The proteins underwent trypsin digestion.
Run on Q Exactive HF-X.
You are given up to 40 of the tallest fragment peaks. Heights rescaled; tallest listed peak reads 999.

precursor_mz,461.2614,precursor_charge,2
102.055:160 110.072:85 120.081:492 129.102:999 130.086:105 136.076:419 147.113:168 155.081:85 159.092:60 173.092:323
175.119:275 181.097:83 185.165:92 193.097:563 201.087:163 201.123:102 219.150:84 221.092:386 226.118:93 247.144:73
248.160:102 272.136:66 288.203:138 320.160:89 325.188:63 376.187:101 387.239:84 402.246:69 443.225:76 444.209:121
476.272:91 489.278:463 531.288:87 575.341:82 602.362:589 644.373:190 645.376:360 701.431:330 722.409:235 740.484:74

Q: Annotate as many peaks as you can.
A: 175.119 y1; 402.246 y3; 489.278 y4; 602.362 y5; 701.431 y6; 221.092 b2; 320.160 b3; 272.136 y2-NH3; 193.097 a2; 136.076 imm Y

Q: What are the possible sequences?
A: GYVLSLNR (confidence 99%)

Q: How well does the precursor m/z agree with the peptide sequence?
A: The calculated m/z is 461.2613, so the error is +0.3 ppm.

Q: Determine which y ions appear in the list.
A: y1, y3, y4, y5 and y6.

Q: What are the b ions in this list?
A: b2 and b3.